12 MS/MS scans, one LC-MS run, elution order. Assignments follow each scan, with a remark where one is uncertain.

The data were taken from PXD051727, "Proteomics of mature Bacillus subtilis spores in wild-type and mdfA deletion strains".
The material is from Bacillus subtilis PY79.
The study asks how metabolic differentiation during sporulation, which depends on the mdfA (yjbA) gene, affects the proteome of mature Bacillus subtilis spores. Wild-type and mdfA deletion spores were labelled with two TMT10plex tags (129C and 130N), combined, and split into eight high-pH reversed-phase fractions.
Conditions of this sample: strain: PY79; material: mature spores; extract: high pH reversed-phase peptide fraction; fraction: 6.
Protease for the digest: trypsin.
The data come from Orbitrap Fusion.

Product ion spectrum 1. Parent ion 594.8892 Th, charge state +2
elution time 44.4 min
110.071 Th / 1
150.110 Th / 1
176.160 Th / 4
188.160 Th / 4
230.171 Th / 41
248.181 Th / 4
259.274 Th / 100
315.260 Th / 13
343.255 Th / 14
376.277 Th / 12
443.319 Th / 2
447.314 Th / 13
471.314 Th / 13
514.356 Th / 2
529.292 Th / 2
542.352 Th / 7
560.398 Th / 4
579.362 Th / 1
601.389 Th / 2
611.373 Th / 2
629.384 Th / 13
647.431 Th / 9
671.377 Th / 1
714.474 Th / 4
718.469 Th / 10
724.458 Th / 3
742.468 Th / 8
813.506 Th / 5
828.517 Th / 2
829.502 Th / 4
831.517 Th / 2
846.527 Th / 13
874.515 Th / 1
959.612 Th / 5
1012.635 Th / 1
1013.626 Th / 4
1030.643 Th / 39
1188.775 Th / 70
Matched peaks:
ion	m/z
y(1) +K[TMT6plex]	376.277
y(2) +A	447.314
y(3) +I	560.398
y(4) +S	647.431
y(5) +A	718.469
y(6) +Q	846.527
b(1) +[TMT6plex]-I	343.255
b(2) +Q	471.314
b(3) +A	542.352
b(4) +S	629.384
b(5) +I	742.468
b(6) +A	813.506
y(6)-H2O	828.517
y(6)-NH3	829.502
b(4)-H2O	611.373
b(5)-H2O	724.458
a(1)	315.260
a(2)	443.319
a(3)	514.356
a(4)	601.389
a(5)	714.474
parent	1188.775
intact tag	230.171
Call: [TMT6plex]-IQASIAK[TMT6plex]
Certainty: 0.99
Other candidates: -

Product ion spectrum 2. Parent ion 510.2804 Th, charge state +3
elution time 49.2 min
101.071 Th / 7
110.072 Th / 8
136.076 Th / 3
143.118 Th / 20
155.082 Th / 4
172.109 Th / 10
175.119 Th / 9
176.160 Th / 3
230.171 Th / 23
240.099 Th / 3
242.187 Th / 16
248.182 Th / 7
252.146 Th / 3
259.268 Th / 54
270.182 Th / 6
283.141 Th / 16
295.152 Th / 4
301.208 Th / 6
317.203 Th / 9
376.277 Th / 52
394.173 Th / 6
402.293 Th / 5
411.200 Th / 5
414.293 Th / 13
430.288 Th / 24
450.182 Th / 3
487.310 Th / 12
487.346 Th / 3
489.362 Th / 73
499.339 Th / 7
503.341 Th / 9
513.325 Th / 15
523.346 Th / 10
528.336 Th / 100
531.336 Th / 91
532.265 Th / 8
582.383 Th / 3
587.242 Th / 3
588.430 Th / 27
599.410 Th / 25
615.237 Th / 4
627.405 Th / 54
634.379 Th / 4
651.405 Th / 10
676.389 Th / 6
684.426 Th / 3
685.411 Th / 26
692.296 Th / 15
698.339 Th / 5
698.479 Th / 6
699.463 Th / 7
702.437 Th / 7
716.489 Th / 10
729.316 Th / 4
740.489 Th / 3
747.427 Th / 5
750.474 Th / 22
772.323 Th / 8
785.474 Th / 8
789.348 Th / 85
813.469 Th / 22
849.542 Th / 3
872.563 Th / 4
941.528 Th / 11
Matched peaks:
ion	m/z
y(1) +R	175.119
y(4) +GYH	532.265
y(5) +C[Carbamidomethyl]	692.296
y(6) +P	789.348
b(1) +[TMT6plex]-A	301.208
b(2) +L	414.293
b(3) +N	528.336
b(4) +V	627.405
b(5) +I	740.489
y(2)-NH3	295.152
y(6)-NH3	772.323
a(4)	599.410
int(PC[Carbamidomethyl]GYH)	615.237
imm. H	110.072
imm. Y	136.076
intact tag	230.171
Call: [TMT6plex]-ALNVIPC[Carbamidomethyl]GYHR
Certainty: 0.99
Other candidates: -

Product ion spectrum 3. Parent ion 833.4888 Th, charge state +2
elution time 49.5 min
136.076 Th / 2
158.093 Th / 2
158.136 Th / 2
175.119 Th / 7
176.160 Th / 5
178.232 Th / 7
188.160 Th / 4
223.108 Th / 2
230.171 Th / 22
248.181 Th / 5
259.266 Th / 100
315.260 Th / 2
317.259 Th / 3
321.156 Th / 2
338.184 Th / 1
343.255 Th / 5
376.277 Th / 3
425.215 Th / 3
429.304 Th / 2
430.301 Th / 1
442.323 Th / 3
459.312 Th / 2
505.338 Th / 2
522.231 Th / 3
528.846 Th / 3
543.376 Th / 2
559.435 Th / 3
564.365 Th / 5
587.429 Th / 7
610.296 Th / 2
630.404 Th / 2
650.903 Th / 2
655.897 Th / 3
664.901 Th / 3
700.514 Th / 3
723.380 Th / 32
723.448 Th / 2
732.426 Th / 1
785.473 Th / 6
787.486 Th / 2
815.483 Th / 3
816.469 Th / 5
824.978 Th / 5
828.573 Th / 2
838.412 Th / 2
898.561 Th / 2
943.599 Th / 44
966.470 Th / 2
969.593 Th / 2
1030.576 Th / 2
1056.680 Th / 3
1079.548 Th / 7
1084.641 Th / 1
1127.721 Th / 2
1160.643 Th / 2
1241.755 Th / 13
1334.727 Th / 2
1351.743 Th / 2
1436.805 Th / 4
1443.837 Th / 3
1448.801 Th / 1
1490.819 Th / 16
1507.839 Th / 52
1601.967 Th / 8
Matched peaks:
ion	m/z
y(1) +R	175.119
y(2) +Y	338.184
y(3) +S	425.215
y(5) +AN	610.296
y(6) +L	723.380
y(7) +D	838.412
y(8) +Q	966.470
y(9) +L	1079.548
b(1) +[TMT6plex]-K[TMT6plex]	587.429
b(2) +L	700.514
b(3) +Q	828.573
b(4) +D	943.599
b(5) +L	1056.680
b(5) 2+	528.846
b(6) +A	1127.721
b(6) 2+	564.365
b(7) +N	1241.755
b(8) 2+ +S	664.901
y(1)-NH3	158.093
y(2)-NH3	321.156
y(4)-NH3	522.231
b(8)-H2O 2+	655.897
a(1)	559.435
parent-NH3 2+	824.978
imm. Y	136.076
intact tag	230.171
Call: [TMT6plex]-K[TMT6plex]LQDLANSYR
Certainty: 0.99
Other candidates: -
Likely co-fragmented peptide: [TMT6plex]-LVTSANTGGIM[Oxidation]K[TMT6plex], 2+, precursor 833.48. Ions: y(1) 376.277, b(2) 442.323, b(3) 543.376, b(4) 630.404, b(6) 815.483, b(9) 1030.576

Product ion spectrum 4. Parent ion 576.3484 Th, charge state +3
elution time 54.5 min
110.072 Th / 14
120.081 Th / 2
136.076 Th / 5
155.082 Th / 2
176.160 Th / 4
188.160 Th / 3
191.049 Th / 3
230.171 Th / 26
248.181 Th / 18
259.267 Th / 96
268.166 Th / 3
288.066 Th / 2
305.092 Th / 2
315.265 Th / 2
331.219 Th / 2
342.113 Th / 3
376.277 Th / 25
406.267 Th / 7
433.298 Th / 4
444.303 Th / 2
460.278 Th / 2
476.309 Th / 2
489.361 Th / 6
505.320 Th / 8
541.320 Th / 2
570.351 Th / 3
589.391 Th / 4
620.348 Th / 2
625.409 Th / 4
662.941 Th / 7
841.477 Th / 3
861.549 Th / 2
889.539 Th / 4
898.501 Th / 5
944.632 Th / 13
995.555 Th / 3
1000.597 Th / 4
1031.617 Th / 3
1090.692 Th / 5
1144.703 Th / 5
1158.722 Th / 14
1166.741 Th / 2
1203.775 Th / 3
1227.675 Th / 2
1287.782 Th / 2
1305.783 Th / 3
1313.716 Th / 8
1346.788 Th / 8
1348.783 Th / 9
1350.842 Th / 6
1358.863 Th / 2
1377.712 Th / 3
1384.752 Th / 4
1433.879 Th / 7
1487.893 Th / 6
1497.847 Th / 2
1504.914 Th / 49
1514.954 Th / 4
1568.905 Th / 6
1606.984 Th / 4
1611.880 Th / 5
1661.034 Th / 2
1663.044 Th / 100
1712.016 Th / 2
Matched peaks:
ion	m/z
y(1) +K[TMT6plex]	376.277
y(2) +E	505.320
y(3) +D	620.348
y(5) +LK[TMT6plex]	1090.692
y(6) +I	1203.775
y(7) +F	1350.842
b(2)-CH4SO	460.278
b(7)-CH4SO	1287.782
parent-H2O 3+	570.351
imm. F	120.081
intact tag	230.171
Call: [TMT6plex]-M[Oxidation]FILK[TMT6plex]DEK[TMT6plex]
Certainty: 0.85
Other candidates: -

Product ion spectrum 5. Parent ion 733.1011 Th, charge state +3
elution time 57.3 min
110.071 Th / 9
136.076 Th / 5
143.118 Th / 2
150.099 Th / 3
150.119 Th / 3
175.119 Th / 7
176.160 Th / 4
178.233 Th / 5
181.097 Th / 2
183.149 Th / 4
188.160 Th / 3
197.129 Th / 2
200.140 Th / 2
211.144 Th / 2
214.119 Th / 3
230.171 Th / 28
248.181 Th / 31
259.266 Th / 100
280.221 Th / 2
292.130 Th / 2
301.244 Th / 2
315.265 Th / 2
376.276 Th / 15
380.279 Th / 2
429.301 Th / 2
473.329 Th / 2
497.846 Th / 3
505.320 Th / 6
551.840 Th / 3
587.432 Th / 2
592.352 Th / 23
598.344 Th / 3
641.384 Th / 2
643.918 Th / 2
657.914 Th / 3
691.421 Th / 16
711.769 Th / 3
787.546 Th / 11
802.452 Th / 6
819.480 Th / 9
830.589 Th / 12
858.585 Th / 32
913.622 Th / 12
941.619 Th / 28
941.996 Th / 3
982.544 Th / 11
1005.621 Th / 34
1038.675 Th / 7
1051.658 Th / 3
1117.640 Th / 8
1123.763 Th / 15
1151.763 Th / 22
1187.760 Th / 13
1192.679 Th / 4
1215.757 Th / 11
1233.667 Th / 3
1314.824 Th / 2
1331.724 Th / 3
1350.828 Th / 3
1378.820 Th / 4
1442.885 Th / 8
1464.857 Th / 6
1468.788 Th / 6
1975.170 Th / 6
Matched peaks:
ion	m/z
y(1) +K[TMT6plex]	376.276
y(2) +E	505.320
y(3) +S	592.352
y(4) +V	691.421
y(5) +Q	819.480
y(6) +Y	982.544
y(8) +PL	1192.679
b(1) +[TMT6plex]-K[TMT6plex]	587.432
b(3) +LS	787.546
b(4) +A	858.585
b(5) +M[Oxidation]	1005.621
b(6) 2+ +P	551.840
b(7) +L	1215.757
b(8) +Y	1378.820
y(5)-NH3	802.452
b(5)-CH4SO	941.619
b(6)-CH4SO	1038.675
b(7)-CH4SO	1151.763
b(8)-CH4SO	1314.824
b(9)-CH4SO	1442.885
a(4)	830.589
a(7)	1187.760
a(8)	1350.828
parent-CH4SO 3+	711.769
imm. Y	136.076
intact tag	230.171
Call: [TMT6plex]-K[TMT6plex]LSAM[Oxidation]PLYQVSEK[TMT6plex]
Certainty: 0.99
Other candidates: -

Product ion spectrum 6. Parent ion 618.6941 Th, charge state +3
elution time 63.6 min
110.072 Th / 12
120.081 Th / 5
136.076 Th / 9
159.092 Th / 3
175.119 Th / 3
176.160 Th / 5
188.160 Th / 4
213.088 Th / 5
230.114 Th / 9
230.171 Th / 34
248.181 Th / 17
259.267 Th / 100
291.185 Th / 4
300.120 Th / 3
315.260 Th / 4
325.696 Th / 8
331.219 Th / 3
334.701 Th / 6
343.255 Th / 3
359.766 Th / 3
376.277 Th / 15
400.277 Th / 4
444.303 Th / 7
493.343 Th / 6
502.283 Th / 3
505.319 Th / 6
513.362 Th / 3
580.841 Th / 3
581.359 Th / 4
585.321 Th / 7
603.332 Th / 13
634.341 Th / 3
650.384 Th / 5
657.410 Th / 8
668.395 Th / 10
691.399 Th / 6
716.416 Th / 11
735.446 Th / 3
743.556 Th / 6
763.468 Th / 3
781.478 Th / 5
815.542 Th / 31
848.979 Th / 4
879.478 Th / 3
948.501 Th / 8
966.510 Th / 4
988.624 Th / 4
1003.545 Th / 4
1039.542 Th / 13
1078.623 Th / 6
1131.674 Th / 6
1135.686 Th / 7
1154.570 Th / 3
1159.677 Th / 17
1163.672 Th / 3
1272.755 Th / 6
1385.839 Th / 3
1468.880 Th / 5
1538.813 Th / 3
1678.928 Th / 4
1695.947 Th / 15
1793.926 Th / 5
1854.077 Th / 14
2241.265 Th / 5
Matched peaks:
ion	m/z
y(1) +K[TMT6plex]	376.277
y(2) +E	505.319
y(3) +W	691.399
y(6) +NSF	1039.542
y(7) +D	1154.570
b(1) +[TMT6plex]-L	343.255
b(3) +K[TMT6plex]D	815.542
a(1)	315.260
parent	1854.077
imm. F	120.081
imm. W	159.092
intact tag	230.171
Call: [TMT6plex]-LK[TMT6plex]DNSFWEK[TMT6plex]
Certainty: 0.99
Other candidates: -

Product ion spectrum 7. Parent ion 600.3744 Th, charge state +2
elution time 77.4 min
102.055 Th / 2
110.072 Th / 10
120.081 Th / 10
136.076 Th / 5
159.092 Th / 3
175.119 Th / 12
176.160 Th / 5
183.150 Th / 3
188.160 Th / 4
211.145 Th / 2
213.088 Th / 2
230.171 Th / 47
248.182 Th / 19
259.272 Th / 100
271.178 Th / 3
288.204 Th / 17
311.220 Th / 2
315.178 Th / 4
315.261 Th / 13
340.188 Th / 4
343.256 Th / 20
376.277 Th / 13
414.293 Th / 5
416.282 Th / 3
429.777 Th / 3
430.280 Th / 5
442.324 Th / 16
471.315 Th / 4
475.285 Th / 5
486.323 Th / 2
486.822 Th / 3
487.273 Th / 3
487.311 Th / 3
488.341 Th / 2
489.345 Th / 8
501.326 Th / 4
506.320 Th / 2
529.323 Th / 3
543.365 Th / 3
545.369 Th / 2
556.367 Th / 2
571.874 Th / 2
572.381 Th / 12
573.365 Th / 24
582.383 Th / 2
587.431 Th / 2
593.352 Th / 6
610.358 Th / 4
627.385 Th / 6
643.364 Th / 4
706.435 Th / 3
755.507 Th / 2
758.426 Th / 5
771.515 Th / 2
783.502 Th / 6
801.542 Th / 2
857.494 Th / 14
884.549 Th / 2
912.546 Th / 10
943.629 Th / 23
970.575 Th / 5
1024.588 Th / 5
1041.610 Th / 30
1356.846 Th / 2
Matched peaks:
ion	m/z
y(1) +R	175.119
y(2) +L	288.204
y(5) +PIE	627.385
y(6) +M	758.426
y(7) +V	857.494
b(1) +[TMT6plex]-I	343.256
b(2) +V	442.324
b(3) +M	573.365
b(5) +PI	783.502
b(6) +E	912.546
y(2)-NH3	271.178
y(5)-NH3	610.358
a(1)	315.261
a(3)	545.369
a(5)	755.507
a(6)	884.549
int(PIE)	340.188
imm. E	102.055
intact tag	230.171
Call: [TMT6plex]-IVMPIELR
Certainty: 0.99
Other candidates: -

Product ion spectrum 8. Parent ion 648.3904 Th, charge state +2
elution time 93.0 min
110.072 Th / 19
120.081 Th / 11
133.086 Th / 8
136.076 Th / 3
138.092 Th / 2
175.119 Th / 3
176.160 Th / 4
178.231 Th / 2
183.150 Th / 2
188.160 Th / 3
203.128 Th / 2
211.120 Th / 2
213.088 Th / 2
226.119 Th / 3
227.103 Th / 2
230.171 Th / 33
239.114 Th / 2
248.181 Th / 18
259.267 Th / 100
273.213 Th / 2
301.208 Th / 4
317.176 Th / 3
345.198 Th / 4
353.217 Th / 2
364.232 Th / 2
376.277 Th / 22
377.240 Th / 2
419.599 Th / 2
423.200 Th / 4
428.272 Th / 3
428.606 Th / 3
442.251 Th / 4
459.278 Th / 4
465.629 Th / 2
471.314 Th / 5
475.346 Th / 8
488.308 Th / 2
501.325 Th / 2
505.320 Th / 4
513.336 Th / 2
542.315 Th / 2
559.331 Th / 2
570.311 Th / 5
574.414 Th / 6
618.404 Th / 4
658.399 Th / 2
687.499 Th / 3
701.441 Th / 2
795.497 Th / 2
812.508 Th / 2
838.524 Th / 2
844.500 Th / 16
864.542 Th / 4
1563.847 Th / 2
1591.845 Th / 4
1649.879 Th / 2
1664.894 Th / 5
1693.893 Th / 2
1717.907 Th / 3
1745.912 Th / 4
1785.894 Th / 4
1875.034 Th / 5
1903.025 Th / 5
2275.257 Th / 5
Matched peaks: none
Call: none found

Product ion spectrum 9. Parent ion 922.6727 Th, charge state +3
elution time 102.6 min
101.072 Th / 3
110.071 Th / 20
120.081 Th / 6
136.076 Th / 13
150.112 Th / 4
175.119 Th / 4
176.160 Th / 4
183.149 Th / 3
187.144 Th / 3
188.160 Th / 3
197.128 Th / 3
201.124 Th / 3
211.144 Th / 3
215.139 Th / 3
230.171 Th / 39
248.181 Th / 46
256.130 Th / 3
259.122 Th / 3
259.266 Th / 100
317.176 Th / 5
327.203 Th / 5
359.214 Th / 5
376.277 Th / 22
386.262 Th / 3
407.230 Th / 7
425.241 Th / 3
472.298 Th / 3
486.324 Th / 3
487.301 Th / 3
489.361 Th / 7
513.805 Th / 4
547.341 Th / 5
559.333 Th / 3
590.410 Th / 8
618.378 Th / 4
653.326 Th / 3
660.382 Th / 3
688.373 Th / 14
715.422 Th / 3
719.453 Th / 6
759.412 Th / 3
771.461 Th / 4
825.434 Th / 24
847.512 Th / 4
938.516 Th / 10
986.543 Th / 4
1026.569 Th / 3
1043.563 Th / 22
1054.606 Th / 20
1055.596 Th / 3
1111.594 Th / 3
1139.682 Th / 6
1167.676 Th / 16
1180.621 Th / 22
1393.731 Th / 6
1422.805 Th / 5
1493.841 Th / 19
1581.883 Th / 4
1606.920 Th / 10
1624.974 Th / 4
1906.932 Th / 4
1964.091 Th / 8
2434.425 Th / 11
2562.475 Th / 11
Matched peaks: none
Call: unidentified

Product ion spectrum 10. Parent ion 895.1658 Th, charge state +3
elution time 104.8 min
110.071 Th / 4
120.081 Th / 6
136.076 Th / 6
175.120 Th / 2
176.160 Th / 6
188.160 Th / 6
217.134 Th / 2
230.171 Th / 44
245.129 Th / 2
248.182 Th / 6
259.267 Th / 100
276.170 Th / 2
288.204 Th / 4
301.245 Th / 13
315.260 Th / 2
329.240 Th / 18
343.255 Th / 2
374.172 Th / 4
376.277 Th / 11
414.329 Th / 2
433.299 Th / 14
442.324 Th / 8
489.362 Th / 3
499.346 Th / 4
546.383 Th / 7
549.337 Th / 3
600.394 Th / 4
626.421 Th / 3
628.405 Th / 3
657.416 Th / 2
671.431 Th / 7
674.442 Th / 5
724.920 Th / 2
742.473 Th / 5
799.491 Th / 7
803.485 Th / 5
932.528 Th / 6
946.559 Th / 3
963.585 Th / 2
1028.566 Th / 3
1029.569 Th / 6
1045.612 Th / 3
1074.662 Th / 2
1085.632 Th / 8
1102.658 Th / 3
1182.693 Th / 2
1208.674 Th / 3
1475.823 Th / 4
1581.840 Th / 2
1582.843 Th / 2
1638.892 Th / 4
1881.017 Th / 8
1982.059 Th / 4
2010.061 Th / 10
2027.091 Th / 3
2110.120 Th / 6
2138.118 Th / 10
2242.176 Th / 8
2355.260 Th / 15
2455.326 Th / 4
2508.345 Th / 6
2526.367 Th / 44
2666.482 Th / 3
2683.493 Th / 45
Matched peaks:
ion	m/z
y(1) +K[TMT6plex]	376.277
y(2) +G	433.299
y(3) +I	546.383
y(4) +Q	674.442
y(5) +E	803.485
y(6) +E	932.528
y(7) +L	1045.612
y(8) +Y	1208.674
y(11) +PFE	1581.840
y(18)	2242.176
y(19) +I	2355.260
b(1) +[TMT6plex]-V	329.240
b(2) +I	442.324
b(3) +G	499.346
b(4) +T	600.394
b(5) +A	671.431
b(6) +A	742.473
b(7) +G	799.491
b(8) +F	946.559
b(9) +R	1102.658
b(12) +PFE	1475.823
b(13) +Y	1638.892
b(15) +LE	1881.017
b(16) +E	2010.061
b(17) +Q	2138.118
y(4)-NH3	657.416
b(9)-NH3	1085.632
b(10)-NH3	1182.693
a(1)	301.245
a(2)	414.329
a(9)	1074.662
a(16)	1982.059
a(17)	2110.120
parent	2683.493
int(PFE)	374.172
imm. F	120.081
imm. Y	136.076
intact tag	230.171
y(11) isotope	1582.843
Call: [TMT6plex]-VIGTAAGFRPFEYLEEQIGK[TMT6plex]
Certainty: 0.99
Other candidates: -

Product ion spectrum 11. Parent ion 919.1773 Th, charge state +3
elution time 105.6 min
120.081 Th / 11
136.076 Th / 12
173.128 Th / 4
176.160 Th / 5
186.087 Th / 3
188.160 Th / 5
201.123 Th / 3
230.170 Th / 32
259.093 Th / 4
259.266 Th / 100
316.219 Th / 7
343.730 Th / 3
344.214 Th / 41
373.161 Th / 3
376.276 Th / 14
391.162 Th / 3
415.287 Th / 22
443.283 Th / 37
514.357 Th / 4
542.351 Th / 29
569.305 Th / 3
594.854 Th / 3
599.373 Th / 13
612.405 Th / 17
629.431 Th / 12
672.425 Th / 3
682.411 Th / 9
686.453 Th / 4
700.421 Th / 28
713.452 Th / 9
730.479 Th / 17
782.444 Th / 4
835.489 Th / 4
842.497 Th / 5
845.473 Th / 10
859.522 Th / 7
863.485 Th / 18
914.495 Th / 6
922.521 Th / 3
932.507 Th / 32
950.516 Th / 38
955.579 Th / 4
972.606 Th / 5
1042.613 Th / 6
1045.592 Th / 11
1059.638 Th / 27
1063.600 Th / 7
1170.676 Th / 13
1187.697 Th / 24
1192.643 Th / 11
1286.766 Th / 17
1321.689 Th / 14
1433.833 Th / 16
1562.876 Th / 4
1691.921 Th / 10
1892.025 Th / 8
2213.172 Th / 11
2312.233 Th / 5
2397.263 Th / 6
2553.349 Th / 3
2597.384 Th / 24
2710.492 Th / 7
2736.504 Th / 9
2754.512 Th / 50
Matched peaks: none
Call: unassigned

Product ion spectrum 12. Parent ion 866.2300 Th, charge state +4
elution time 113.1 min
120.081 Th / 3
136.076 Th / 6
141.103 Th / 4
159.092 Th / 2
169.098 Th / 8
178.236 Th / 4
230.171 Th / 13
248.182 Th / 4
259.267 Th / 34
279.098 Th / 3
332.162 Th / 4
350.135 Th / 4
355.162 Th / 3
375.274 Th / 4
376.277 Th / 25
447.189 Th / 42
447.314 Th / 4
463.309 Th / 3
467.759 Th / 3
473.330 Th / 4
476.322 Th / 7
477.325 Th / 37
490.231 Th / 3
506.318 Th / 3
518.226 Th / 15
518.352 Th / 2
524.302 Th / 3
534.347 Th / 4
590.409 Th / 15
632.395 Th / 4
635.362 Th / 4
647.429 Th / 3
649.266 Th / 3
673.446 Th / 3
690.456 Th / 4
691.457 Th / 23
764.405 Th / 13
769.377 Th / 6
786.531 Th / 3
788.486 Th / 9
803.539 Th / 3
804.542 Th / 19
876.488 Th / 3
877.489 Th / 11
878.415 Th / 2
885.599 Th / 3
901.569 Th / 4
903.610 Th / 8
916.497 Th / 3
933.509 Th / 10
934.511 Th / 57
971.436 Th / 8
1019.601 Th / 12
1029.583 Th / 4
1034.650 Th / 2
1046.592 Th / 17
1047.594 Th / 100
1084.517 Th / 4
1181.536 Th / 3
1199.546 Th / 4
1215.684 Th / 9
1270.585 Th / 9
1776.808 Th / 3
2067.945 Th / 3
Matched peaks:
ion	m/z
y(1) +K[TMT6plex]	376.277
y(2) +A	447.314
y(3) +A	518.352
y(4) +N	632.395
y(6) +GV	788.486
y(7) +I	901.569
b(5)	769.377
b(7) +SD	971.436
b(8) +I	1084.517
b(9) +D	1199.546
b(10) +A	1270.585
b(9)-H2O	1181.536
imm. Y	136.076
intact tag	230.171
Call: [TMT6plex]-AGM[Oxidation]TYSDIDAIAVTEGPGLVGALLIGVNAAK[TMT6plex]
Certainty: 0.90
Other candidates: -